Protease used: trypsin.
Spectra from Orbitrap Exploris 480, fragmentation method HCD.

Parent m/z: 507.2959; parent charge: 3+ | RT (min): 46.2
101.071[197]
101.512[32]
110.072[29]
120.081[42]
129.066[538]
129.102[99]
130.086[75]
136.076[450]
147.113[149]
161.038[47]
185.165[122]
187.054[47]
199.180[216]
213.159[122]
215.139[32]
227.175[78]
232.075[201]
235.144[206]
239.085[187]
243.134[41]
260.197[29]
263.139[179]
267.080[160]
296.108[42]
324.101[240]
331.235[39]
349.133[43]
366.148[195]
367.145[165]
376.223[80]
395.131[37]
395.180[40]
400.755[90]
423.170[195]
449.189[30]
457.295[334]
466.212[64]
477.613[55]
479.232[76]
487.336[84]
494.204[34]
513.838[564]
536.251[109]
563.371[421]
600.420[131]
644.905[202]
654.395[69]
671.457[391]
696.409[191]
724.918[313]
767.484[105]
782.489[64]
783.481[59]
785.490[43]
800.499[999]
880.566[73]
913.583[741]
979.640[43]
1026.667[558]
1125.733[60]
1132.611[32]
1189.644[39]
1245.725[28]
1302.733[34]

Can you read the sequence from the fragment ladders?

A neutral mass of 1518.866 Da follows from the precursor at m/z 507.2959 with charge 3+.

y series (read from the C-terminus; start 19.018, water plus a proton):
y1 147.113: +128.095 = K
y2 260.197: +113.084 = L/I
y3 331.235: +71.038 = A
y4 487.336: +156.101 = R
y5 600.420: +113.084 = L/I
y6 671.457: +71.037 = A
y7 800.499: +129.042 = E
y8 913.583: +113.084 = L/I
y9 1026.667: +113.084 = L/I
y10 1125.733: +99.066 = V
End of the y ladder to MH+: 394.14 = an unread stretch

b series, reading in from the N-terminus, initial value a proton (1.007):
b? 129.066: +128.059 = maybe Q, or A + G; order not shown
b? 232.075: +103.009 = C
b? 494.204: +262.129 = maybe V + Y; order not shown
b? 1189.644: +695.440 = an unread stretch
Between the last b ion and the whole peptide (MH+ - H2O): 312.22 = tentatively R + R

Across the two ladders, b 232.075 to the complement of y 1125.733: 163.07 = Y

So far the sequence reads [128.059 Da]CYVLLEALRALK, with masses in place of the unread parts. L is written for L/I.

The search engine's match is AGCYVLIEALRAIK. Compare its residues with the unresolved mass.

The gap of 128.059 is AG, calculated 128.059.
Total: 1518.859 Da calculated, 1518.866 Da from the precursor.

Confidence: 0.99
Marked peaks:
m/z 147.113: y1
m/z 260.197: y2
m/z 331.235: y3
m/z 487.336: y4
m/z 600.420: y5
m/z 671.457: y6
m/z 800.499: y7
m/z 400.755: y7 2+
m/z 913.583: y8
m/z 457.295: y8 2+
m/z 1026.667: y9
m/z 513.838: y9 2+
m/z 1125.733: y10
m/z 563.371: y10 2+
m/z 644.905: y11 2+
m/z 696.409: y12 2+
m/z 724.918: y13 2+
m/z 129.066: b2
m/z 232.075: b3
m/z 494.204: b5
m/z 1189.644: b11
m/z 129.102: y1-H2O
m/z 130.086: y1-NH3
m/z 782.489: y7-H2O
m/z 101.071: a2
m/z 466.212: a5
m/z 161.038: internal GC
m/z 185.165: internal VL-CO
m/z 199.180: internal LI-CO
m/z 213.159: internal VL
m/z 215.139: internal IE-CO
m/z 227.175: internal LI
m/z 235.144: internal YV-CO
m/z 239.085: internal CY-CO
m/z 243.134: internal IE
m/z 263.139: internal YV
m/z 267.080: internal CY
m/z 324.101: internal GCY
m/z 366.148: internal CYV
m/z 376.223: internal YVL
m/z 423.170: internal GCYV
m/z 479.232: internal CYVL
m/z 136.076: Imm-Y